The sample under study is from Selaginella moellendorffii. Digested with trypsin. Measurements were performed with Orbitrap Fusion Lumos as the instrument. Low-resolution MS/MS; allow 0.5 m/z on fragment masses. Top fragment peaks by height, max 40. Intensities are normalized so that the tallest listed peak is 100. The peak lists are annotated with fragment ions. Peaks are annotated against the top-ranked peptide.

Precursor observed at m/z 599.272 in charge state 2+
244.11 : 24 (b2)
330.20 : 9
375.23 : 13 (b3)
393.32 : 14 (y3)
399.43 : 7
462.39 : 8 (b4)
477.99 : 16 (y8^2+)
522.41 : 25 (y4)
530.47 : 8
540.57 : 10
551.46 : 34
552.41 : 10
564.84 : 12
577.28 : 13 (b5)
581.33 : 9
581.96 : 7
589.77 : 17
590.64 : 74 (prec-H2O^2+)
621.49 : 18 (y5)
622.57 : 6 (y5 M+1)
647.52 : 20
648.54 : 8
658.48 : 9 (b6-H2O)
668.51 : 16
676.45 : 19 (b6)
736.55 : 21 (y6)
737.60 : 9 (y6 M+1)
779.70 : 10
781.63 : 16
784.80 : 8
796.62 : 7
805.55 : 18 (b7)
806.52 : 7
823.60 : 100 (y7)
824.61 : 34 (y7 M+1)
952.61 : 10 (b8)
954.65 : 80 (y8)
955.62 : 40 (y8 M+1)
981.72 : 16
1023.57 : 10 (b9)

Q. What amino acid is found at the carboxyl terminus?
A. That is arginine (R).

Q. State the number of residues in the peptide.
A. 10 amino acid residues.

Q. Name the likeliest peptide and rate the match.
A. GWMSDVEFAR
Probability: 0.99